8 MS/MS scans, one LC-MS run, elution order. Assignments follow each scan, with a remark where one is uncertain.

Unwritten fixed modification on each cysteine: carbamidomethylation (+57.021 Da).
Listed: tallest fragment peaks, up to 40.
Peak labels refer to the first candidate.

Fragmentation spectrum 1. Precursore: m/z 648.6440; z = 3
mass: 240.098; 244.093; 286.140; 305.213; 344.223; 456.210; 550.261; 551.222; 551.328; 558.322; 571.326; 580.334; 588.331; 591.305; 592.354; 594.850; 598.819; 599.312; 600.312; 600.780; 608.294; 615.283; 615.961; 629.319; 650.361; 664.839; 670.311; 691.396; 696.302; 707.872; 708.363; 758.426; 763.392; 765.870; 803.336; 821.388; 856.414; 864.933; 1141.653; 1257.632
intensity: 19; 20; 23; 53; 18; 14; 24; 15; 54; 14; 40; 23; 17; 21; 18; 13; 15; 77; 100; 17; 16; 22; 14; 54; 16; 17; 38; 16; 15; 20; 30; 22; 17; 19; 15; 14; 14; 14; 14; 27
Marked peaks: b_3 at 286.140, y_3 at 305.213, internal-PTQE at 456.210, y_11-H3PO4^2 at 580.334, internal-PTQEK(+4) at 588.331, y_11^2 at 629.319, y_12^2 at 664.839, y_6 at 670.311, y_14^2 at 765.870, y_15-NH3^2 at 821.388, y_11 at 1257.632
Peptide: VGEQDSAPTQEK(+4)PTS(ph)PGK(+4)
Certainty: 80%
Could also be: VGEQDSAPTQEK(+4)PT(ph)SPGK(+4) (5%)
Positional isomers that this scan does not fully resolve.
Observed mass: 1942.910 Da

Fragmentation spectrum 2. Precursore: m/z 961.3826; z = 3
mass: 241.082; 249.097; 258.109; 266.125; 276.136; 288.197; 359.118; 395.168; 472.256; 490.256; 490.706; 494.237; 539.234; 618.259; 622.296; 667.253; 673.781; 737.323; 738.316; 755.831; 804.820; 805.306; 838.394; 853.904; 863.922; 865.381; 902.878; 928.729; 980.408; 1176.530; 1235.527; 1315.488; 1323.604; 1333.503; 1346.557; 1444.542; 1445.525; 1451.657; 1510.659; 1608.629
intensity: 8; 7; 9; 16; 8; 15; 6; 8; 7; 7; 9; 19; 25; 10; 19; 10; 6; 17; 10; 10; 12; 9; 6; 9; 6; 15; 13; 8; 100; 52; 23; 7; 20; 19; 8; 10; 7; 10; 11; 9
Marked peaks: b_2-NH3 at 249.097, internal-QE at 258.109, b_2 at 266.125, internal-FQ at 276.136, y_2 at 288.197, internal-DQD at 359.118, b_3 at 395.168, internal-PVFQ at 472.256, y_4 at 490.256, b_8^2 at 490.706, b_4 at 494.237, b_9^2 at 539.234, b_5 at 622.296, y_12-H3PO4^2 at 667.253, b_6 at 737.323, y_14-H3PO4^2 at 804.820, y_7 at 838.394, b_7 at 865.381, y_16-H3PO4^2 at 902.878, p-H3PO4^3 at 928.729, b_8 at 980.408, b_10 at 1176.530, b_11 at 1323.604, y_12-H3PO4 at 1333.503, b_12 at 1451.657, y_14-H3PO4 at 1608.629
Peptide: HQEVQDQDPVFQGS(ph)DS(ph)SGYQSDHK(+4)
Certainty: 40%
Could also be: HQEVQDQDPVFQGS(ph)DSS(ph)GYQSDHK(+4) (40%); HQEVQDQDPVFQGSDS(ph)S(ph)GYQSDHK(+4) (15%)
Positional isomers that this scan does not fully resolve.
Observed mass: 2881.126 Da

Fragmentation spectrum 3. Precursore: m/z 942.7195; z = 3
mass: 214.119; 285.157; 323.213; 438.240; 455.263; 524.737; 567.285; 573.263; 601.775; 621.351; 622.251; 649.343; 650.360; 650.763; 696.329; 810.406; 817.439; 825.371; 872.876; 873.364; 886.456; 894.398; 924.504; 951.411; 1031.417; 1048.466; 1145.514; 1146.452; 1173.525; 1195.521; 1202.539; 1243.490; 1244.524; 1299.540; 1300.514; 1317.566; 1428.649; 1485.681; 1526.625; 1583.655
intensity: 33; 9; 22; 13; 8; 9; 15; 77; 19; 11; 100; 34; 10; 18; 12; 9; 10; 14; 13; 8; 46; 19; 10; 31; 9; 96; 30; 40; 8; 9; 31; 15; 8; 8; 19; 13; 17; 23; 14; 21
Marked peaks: b_3 at 214.119, b_4 at 285.157, y_3 at 323.213, y_4 at 438.240, b_6 at 455.263, y_10-H3PO4^2 at 524.737, y_5 at 567.285, y_11-H3PO4^2 at 573.263, y_12-H3PO4^2 at 601.775, a_8 at 621.351, y_11^2 at 622.251, b_8 at 649.343, y_12^2 at 650.763, y_6 at 696.329, b_10 at 817.439, y_7 at 825.371, y_18-H3PO4^2 at 872.876, b_11-H3PO4 at 886.456, y_8-H3PO4 at 894.398, y_9-H3PO4 at 951.411, y_10-H3PO4 at 1048.466, y_11-H3PO4 at 1145.514, y_10 at 1146.452, b_14 at 1195.521, y_12-H3PO4 at 1202.539, y_11 at 1243.490, y_12 at 1300.514, y_13-H3PO4 at 1317.566, b_17-H3PO4 at 1428.649, b_18-H3PO4 at 1485.681, b_17 at 1526.625, b_18 at 1583.655
Peptide: AAAAGLGHPAS(ph)PGGSEDGPPGS(ph)EEEDAAR(+6)
Certainty: 99%
Observed mass: 2825.137 Da

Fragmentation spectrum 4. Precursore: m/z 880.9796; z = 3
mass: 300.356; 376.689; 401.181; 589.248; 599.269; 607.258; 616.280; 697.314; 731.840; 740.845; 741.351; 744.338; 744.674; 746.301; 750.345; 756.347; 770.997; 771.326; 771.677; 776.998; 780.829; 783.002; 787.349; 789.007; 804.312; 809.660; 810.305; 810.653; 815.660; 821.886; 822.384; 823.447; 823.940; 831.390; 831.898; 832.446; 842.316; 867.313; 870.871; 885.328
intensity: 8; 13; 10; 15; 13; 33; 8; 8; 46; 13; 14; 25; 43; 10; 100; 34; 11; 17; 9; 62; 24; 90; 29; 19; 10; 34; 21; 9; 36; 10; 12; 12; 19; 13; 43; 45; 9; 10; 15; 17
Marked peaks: y_5^2 at 376.689, b_3 at 401.181, y_9-H3PO4^2 at 599.269, b_5-H3PO4 at 607.258, y_12-H3PO4^2 at 780.829, b_7-H3PO4 at 885.328
Peptide: ERDHS(ph)PT(ph)PS(ph)VFNS(ph)DEERYR
Certainty: 75%
Could also be: none of these (25%)
Observed mass: 2639.917 Da

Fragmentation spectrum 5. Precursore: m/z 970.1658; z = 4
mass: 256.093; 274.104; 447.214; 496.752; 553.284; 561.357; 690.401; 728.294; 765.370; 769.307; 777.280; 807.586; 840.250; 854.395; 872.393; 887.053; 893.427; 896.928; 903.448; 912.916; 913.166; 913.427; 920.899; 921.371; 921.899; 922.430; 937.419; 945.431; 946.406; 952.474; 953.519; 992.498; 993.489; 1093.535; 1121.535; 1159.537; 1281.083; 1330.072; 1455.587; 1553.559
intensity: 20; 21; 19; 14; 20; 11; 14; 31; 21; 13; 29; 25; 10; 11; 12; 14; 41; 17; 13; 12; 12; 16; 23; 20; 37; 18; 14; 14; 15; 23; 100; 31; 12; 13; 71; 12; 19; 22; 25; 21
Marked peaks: b_7^2 at 447.214, b_8^2 at 496.752, b_4 at 553.284, b_6 at 765.370, b_7 at 893.427, y_16-H3PO4^2 at 896.928, y_16-NH3^2 at 937.419, b_17-H3PO4^2 at 945.431, b_8 at 992.498, b_9 at 1121.535, y_21-H3PO4^2 at 1159.537, y_24-H3PO4^2 at 1330.072
Peptide: FR(+6)ENPDQVEPEDGSDVS(ph)PGPNSEDS(ph)IEEVK(+4)EDR(+6)
Certainty: 25%
Could also be: FR(+6)ENPDQVEPEDGSDVS(ph)PGPNS(ph)EDSIEEVK(+4)EDR(+6) (20%); FR(+6)ENPDQVEPEDGS(ph)DVSPGPNSEDS(ph)IEEVK(+4)EDR(+6) (5%); none of these (50%)
Positional isomers that this scan does not fully resolve.
Observed mass: 3876.634 Da

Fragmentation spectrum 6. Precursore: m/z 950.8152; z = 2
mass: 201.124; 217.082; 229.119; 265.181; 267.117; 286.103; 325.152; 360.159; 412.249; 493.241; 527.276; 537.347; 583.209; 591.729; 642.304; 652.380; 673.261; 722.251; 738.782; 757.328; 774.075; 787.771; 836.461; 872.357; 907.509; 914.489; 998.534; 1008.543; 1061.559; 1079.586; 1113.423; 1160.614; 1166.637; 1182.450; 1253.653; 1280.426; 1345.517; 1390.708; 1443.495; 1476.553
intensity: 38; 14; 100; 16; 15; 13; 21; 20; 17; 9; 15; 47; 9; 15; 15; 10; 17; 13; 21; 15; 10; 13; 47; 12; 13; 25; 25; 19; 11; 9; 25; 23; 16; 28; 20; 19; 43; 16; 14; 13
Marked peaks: a_2 at 201.124, b_2 at 229.119, y_2 at 265.181, b_3 at 360.159, y_3 at 412.249, y_4 at 527.276, y_5 at 642.304, y_12-H3PO4^2 at 722.251, y_6 at 757.328, y_13-H3PO4^2 at 787.771, y_7 at 872.357, y_10-H3PO4 at 1113.423, y_11-H3PO4 at 1280.426, y_12-H3PO4 at 1443.495
Peptide: VEMYS(ph)GS(ph)DDDDDFNK(+4)
Certainty: 98%
Observed mass: 1899.616 Da

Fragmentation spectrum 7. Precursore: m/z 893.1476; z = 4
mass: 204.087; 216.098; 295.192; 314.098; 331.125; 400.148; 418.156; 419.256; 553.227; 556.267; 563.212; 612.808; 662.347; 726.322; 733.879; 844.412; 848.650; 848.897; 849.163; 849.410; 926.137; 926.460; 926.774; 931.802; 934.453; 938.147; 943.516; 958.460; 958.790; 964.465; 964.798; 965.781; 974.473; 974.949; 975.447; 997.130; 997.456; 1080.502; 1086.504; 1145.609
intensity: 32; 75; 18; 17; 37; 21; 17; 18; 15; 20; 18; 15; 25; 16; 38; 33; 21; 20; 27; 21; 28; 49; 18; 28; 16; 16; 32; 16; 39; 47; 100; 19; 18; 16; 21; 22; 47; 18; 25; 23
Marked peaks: b_2 at 216.098, y_3 at 295.192, b_3-NH3 at 314.098, b_3 at 331.125, b_4-H2O at 400.148, b_4 at 418.156, b_5-H2O at 563.212, y_14^2 at 733.879, y_18^2 at 974.949, y_18^2 13C at 975.447, y_27^3 at 997.130, y_27^3 13C at 997.456, y_29^3 at 1080.502, y_11 at 1145.609
Peptide: SQDSYPVS(ph)PR(+6)PFSSPSMS(ph)PSHGMNIHNLASGK(+4)
Certainty: 25%
Could also be: SQDSYPVSPR(+6)PFSS(ph)PSMS(ph)PSHGMNIHNLASGK(+4) (25%); SQDSYPVS(ph)PR(+6)PFSS(ph)PSMSPSHGMNIHNLASGK(+4) (10%); SQDSYPVS(ph)PR(+6)PFSSPS(ph)MSPSHGMNIHNLASGK(+4) (5%); none of these (35%)
Positional isomers that this scan does not fully resolve.
Observed mass: 3568.561 Da

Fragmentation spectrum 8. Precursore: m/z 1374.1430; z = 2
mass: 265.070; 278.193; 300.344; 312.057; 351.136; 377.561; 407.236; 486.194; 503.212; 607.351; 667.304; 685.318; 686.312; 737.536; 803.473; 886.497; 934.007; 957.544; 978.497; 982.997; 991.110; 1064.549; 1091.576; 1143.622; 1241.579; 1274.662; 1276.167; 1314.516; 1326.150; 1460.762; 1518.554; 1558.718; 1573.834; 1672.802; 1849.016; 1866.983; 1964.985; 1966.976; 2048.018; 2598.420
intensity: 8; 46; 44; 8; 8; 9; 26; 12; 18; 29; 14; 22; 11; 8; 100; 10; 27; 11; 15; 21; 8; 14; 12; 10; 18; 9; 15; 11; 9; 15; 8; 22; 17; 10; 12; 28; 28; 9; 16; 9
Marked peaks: y_2 at 278.193, y_3 at 407.236, b_5 at 503.212, y_5 at 607.351, b_7-H3PO4 at 685.318, y_7 at 803.473, y_18-H3PO4^2 at 934.007, y_9-H3PO4 at 957.544, b_10-H3PO4 at 978.497, y_18^2 at 982.997, b_11-H3PO4 at 1091.576, y_11-H3PO4 at 1143.622, y_11 at 1241.579, y_12-H3PO4 at 1274.662, y_14-H3PO4 at 1460.762, y_14 at 1558.718, y_15-H3PO4 at 1573.834, y_18 at 1964.985, y_19-H3PO4 at 2048.018
Peptide: TNSAEVT(ph)PPVLSVMGEAT(ph)PVSIEPR(+6)
Certainty: 95%
Observed mass: 2746.271 Da

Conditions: The biological source of the sample is Homo sapiens. Recorded for this sample: strain: Jurkat (CD22BBz CAR clone) co-incubated with NALM6; material: cells; time: 15 min co-incubation; extract: phosphopeptides (TiO2 and Fe-NTA enrichment); fraction: high pH fraction 6. Digestion protease: trypsin. Run on Q Exactive HF-X, fragmented with HCD.